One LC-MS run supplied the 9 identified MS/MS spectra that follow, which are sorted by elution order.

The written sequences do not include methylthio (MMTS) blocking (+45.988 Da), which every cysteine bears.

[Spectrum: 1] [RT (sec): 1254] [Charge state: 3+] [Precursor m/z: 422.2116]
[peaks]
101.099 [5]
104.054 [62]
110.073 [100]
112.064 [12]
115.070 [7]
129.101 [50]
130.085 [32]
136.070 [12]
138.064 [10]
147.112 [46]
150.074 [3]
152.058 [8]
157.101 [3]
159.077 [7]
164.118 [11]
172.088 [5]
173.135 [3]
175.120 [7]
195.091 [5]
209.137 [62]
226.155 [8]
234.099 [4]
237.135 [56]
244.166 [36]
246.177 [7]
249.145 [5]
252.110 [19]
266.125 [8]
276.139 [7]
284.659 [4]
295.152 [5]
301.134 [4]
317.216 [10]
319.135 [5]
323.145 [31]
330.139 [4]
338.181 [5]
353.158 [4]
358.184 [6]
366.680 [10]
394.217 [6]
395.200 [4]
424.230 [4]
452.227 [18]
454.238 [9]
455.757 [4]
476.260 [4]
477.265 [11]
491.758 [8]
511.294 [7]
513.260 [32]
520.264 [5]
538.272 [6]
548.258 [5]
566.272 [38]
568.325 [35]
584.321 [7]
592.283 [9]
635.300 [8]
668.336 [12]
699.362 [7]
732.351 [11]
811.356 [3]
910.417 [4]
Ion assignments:
y1+: 147.112
y2+: 246.177
y3+: 317.216
y5+: 511.294
y6+: 568.325
y6++: 284.659
y7+: 699.362
b2+: 237.135
b3+: 338.181
b4+: 395.200
b5+: 452.227
b6+: 566.272
b9+: 811.356
y1-H2O+: 129.101
y1-NH3+: 130.085
y10-NH3+: 910.417
b6-H2O+: 548.258
a2+: 209.137
a5+: 424.230
a6+: 538.272
int. TG: 159.077
int. GGH: 252.110
int. GHA: 266.125
int. GGHA: 323.145
int. TGGN: 330.139
imm M: 104.054
imm H: 110.073
First choice: HVTGGNMGGHAVK
Probability: 99%
Chemical formula: C52H85N19O16S; Error: -1.0 ppm; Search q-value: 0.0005

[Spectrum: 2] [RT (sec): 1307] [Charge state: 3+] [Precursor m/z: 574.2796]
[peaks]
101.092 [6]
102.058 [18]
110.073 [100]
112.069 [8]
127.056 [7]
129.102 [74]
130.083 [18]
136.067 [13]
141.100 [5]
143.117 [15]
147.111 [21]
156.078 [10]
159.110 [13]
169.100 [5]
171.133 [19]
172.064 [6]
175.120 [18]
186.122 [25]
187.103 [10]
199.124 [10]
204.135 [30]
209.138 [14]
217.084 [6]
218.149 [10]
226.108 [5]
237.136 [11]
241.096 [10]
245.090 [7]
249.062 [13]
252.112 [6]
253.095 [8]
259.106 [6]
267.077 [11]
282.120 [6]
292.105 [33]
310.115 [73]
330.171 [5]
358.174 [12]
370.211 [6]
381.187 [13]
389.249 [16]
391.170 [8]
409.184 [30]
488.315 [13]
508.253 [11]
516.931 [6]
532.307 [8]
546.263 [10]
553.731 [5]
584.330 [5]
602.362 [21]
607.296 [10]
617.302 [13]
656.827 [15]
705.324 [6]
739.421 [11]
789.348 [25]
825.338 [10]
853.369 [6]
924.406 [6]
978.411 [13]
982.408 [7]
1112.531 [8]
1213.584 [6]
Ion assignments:
y1+: 147.111
y2+: 204.135
y4+: 389.249
y5+: 488.315
y6+: 602.362
y7+: 739.421
y7++: 370.211
y11+: 1213.584
y11++: 607.296
y12++: 656.827
y14+++: 516.931
b3+: 310.115
b4+: 409.184
b5+: 508.253
b8+: 853.369
b9+: 982.408
y1-H2O+: 129.102
y2-H2O+: 186.122
b3-H2O+: 292.105
b4-H2O+: 391.170
a3+: 282.120
a4+: 381.187
int. HV-CO: 209.138
int. SE: 217.084
int. HV: 237.136
int. DH: 253.095
imm H: 110.073
First choice: GDHVVSEEEHNVGKGK
Probability: 99%
Chemical formula: C71H113N23O27; Error: -0.4 ppm; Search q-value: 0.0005; Protein: Pathogenesis related protein 10 (Q8LRU6)
Likely co-fragmented peptide: GNSVGDAGGAADR [z=2] - y1+ 175.120, b3+ 259.106, b4+ 358.174, y6+ 546.263, y7+ 617.302, y9+ 789.348

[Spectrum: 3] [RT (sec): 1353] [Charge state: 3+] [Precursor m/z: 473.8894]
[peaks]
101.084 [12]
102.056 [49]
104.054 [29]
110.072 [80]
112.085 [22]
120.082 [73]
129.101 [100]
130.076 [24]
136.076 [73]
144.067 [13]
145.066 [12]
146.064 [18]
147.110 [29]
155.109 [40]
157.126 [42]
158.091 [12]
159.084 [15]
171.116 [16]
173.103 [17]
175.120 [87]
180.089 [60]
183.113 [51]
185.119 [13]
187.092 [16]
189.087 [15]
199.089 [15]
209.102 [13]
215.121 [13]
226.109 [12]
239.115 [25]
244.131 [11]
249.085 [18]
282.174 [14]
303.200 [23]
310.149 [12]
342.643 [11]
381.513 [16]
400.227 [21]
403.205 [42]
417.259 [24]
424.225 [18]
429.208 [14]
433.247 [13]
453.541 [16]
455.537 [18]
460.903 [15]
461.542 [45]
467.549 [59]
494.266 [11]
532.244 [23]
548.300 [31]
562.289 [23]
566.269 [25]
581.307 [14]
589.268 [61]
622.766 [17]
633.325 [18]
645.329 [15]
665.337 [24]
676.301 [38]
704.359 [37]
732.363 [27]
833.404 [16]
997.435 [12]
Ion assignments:
y1+: 175.120
y3+: 403.205
y4+: 532.244
y5+: 589.268
y6+: 676.301
y9+: 997.435
b5+: 494.266
b6+: 581.307
y1-NH3+: 158.091
int. THA: 310.149
imm E: 102.056
imm H: 110.072
imm R-NH3: 112.085
imm Y: 136.076
First choice: ALTHASYSGENNR
Probability: 90%
Chemical formula: C58H90N20O22; Error: -5.3 ppm; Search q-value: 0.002

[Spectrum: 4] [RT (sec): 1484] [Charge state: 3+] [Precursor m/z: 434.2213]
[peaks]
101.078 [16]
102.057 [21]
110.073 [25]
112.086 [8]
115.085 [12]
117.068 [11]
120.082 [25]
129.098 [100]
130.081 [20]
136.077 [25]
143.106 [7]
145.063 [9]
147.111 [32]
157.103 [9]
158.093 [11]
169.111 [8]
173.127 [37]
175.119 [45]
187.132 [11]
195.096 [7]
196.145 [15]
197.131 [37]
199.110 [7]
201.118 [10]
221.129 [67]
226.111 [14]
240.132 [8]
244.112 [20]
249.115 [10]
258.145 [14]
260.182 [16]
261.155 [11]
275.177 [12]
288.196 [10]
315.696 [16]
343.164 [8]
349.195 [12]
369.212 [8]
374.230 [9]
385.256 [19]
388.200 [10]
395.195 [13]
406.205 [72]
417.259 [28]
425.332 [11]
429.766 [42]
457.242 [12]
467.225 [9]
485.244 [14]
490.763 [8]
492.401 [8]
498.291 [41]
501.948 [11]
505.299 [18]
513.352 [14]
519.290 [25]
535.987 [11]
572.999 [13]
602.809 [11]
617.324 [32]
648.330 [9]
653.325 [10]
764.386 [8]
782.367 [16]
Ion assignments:
y1+: 175.119
y4+: 406.205
y5+: 519.290
y6+: 648.330
y9++: 457.242
b2+: 145.063
b5+: 485.244
b7+: 653.325
b8+: 782.367
y1-NH3+: 158.093
y4-H2O+: 388.200
y4-NH3++: 195.096
b5-H2O+: 467.225
a2+: 117.068
int. LGS: 258.145
int. PPAE: 395.195
imm R-NH3: 112.086
First choice: GSDKPPAELGSSR
Probability: 99%
Chemical formula: C53H89N17O21; Error: +0.1 ppm; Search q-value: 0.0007; Protein: Guanosine nucleotide diphosphate dissociation inhibitor (KY290_035188, A0ABQ7U8X8)

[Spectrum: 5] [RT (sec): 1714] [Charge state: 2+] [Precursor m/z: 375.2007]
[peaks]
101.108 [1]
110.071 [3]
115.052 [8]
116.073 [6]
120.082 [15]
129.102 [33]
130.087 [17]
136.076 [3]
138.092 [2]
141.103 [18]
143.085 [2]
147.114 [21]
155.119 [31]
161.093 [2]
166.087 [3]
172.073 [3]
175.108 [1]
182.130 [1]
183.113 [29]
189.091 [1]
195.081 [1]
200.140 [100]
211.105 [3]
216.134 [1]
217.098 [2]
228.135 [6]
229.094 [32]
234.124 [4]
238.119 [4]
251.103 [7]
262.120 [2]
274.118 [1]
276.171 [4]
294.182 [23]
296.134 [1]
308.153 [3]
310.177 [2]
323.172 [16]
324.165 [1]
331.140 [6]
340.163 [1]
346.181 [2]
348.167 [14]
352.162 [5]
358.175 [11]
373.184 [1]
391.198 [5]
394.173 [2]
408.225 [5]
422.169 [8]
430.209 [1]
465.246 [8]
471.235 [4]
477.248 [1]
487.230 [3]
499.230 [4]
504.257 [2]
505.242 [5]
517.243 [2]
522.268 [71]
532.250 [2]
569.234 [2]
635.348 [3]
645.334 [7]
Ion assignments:
y1+: 147.114
y2+: 294.182
y3+: 408.225
y4+: 465.246
y5+: 522.268
y6+: 635.348
b2+: 228.135
y1-H2O+: 129.102
y1-NH3+: 130.087
y2-H2O+: 276.171
y3-NH3+: 391.198
y5-NH3+: 505.242
b2-NH3+: 211.105
b4-H2O+: 324.165
a2+: 200.140
int. GN: 172.073
int. GGN: 229.094
int. NF-CO: 234.124
int. NF: 262.120
imm K: 101.108
imm F: 120.082
First choice: NIGGNFK
Probability: 99%
Chemical formula: C33H52N10O10; Error: +0.1 ppm; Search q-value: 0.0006

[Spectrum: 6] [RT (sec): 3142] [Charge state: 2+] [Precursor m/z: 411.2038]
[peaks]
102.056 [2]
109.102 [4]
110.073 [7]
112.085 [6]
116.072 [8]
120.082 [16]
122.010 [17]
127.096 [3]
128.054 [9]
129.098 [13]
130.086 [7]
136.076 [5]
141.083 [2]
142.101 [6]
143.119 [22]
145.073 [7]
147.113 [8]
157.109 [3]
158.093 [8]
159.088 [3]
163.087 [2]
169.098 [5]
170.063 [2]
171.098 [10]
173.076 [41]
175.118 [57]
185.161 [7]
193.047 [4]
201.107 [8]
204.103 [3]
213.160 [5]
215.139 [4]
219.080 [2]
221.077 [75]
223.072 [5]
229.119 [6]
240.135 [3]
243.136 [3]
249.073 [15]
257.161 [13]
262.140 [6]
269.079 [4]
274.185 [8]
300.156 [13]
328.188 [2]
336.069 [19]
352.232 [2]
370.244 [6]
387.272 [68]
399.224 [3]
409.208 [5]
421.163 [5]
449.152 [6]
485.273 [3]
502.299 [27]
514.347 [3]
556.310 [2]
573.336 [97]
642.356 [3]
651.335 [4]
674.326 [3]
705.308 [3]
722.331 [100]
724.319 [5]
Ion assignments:
y1+: 175.118
y2+: 274.185
y3+: 387.272
y4+: 502.299
y5+: 573.336
y6+: 722.331
b2+: 249.073
y1-H2O+: 157.109
y1-NH3+: 158.093
y2-NH3+: 257.161
y3-NH3+: 370.244
y4-NH3+: 485.273
y5-NH3+: 556.310
y6-NH3+: 705.308
a2+: 221.077
int. LV: 213.160
int. DL: 229.119
int. ADL: 300.156
int. DLV: 328.188
int. CAD: 336.069
int. ADLV: 399.224
int. CADL: 449.152
First choice: VCADLVR
Probability: 99%
Chemical formula: C33H60N10O10S2; Error: -0.6 ppm; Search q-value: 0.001

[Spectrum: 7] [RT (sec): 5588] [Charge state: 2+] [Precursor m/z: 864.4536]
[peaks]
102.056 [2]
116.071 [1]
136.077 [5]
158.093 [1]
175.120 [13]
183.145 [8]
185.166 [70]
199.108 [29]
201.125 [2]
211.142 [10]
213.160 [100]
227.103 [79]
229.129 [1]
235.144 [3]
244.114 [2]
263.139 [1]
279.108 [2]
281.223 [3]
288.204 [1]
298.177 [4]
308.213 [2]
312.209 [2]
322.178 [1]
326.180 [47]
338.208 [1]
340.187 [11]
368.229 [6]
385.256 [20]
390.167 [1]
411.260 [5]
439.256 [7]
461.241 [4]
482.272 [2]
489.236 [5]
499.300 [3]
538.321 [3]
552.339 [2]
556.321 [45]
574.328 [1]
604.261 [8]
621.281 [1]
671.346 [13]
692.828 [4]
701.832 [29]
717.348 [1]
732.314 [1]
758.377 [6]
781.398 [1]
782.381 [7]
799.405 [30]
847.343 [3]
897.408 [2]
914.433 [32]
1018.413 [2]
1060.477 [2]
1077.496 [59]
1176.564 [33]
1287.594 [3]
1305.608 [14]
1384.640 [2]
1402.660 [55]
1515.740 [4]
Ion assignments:
y1+: 175.120
y2+: 288.204
y3+: 385.256
y4+: 499.300
y5+: 556.321
y6+: 671.346
y7+: 799.405
y8+: 914.433
y9+: 1077.496
y10+: 1176.564
y11+: 1305.608
y12+: 1402.660
y12++: 701.832
y13+: 1515.740
y13++: 758.377
b2+: 213.160
b5+: 552.339
y1-NH3+: 158.093
y3-NH3+: 368.229
y4-NH3+: 482.272
y7-H2O+: 781.398
y7-NH3+: 782.381
y8-NH3+: 897.408
y9-NH3+: 1060.477
y11-H2O+: 1287.594
y12-H2O+: 1384.640
y12-H2O++: 692.828
a2+: 185.166
int. PE-CO: 199.108
int. LP: 211.142
int. PE: 227.103
int. VY-CO: 235.144
int. VY: 263.139
int. LPE-H2O: 322.178
int. LPE: 340.187
int. VLPE: 439.256
int. PEVY: 489.236
int. PEVYD: 604.261
imm E: 102.056
imm Y: 136.077
First choice: LVLPEVYDQDGNPLR
Probability: 99%
Chemical formula: C77H122N20O25; Error: +2.1 ppm; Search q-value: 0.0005

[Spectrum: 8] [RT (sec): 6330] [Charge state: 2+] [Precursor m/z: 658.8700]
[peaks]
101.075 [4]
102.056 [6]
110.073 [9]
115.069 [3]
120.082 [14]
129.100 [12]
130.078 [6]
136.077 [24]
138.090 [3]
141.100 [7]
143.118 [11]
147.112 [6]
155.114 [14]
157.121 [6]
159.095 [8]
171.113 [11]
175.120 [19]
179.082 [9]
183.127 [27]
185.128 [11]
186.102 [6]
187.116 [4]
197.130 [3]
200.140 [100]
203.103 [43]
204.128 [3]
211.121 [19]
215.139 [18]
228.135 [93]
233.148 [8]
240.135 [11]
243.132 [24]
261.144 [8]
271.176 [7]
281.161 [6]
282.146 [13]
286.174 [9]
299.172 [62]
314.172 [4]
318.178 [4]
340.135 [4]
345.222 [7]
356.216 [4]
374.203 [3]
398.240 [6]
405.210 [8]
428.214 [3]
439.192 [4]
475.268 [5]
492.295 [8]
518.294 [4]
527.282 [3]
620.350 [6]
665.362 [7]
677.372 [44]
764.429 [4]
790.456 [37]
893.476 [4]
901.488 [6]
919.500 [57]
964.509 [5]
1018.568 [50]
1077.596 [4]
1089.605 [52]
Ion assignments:
y1+: 175.120
y3+: 345.222
y4+: 492.295
y5+: 620.350
y6+: 677.372
y7+: 790.456
y8+: 919.500
y9+: 1018.568
y10+: 1089.605
b2+: 228.135
b3+: 299.172
b4+: 398.240
b5+: 527.282
y4-NH3+: 475.268
y8-H2O+: 901.488
b3-H2O+: 281.161
b3-NH3+: 282.146
a2+: 200.140
a3+: 271.176
int. AV-CO: 143.118
int. AV: 171.113
int. LA: 185.128
int. EL-CO: 215.139
int. EL: 243.132
int. ELGQ: 428.214
imm E: 102.056
imm F: 120.082
First choice: NLAVELGQFGIR
Probability: 99%
Chemical formula: C59H97N17O17; Error: +0.5 ppm; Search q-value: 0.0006

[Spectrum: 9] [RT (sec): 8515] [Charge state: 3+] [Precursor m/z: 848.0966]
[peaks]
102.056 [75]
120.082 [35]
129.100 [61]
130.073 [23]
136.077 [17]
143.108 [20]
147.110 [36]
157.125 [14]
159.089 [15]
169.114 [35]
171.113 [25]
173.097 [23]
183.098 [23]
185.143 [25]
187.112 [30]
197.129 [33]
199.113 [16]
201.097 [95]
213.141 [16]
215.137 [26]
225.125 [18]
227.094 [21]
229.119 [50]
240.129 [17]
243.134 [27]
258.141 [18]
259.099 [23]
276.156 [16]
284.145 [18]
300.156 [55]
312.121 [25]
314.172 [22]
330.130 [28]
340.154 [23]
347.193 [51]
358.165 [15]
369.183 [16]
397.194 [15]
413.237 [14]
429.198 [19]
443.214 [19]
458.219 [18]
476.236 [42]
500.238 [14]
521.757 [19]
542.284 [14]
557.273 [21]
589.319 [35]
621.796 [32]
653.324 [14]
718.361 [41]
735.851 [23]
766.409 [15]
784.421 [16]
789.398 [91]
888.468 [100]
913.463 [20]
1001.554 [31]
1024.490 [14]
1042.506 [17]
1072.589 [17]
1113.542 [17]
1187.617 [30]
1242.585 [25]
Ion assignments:
y1+: 147.110
y2+: 276.156
y3+: 347.193
y4+: 476.236
y5+: 589.319
y6+: 718.361
y7+: 789.398
y8+: 888.468
y9+: 1001.554
y10+: 1072.589
y11+: 1187.617
b7+: 784.421
b8+: 913.463
b9+: 1042.506
b9++: 521.757
b10+: 1113.542
b10++: 557.273
b11+: 1242.585
b11++: 621.796
b13++: 735.851
y2-H2O+: 258.141
b6-H2O+: 653.324
b7-H2O+: 766.409
b9-H2O+: 1024.490
a1+: 102.056
int. GL: 171.113
int. LE-CO: 215.137
int. LE-H2O: 225.125
int. ID: 229.119
int. LE: 243.134
int. IDA: 300.156
int. EEA-H2O: 312.121
int. AEI: 314.172
int. EEA: 330.130
int. IDAI: 413.237
int. AEID: 429.198
int. LEEA: 443.214
int. QLEE: 500.238
First choice: EDGLKQLEEAEIDAIVAEIEAEK
Probability: 99%
Chemical formula: C109H180N26O43; Error: -0.7 ppm; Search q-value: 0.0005; Protein: Proteasome subunit alpha type (Q3HVM9)

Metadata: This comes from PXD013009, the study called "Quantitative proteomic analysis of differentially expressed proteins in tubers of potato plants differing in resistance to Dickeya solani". Material from Solanum tuberosum was analysed. The study compares tuber proteomes of potato cultivars and diploid Solanum hybrid clones that are highly resistant or susceptible to the soft-rot bacterium Dickeya solani. Tubers were wounded and inoculated with bacteria, mock-inoculated with water, or left intact, and sampled 8 hours later for label-free proteomics. Recorded for this sample: material: tuber tissue. The proteins had been digested by trypsin. The experiment used Q Exactive as its mass spectrometer.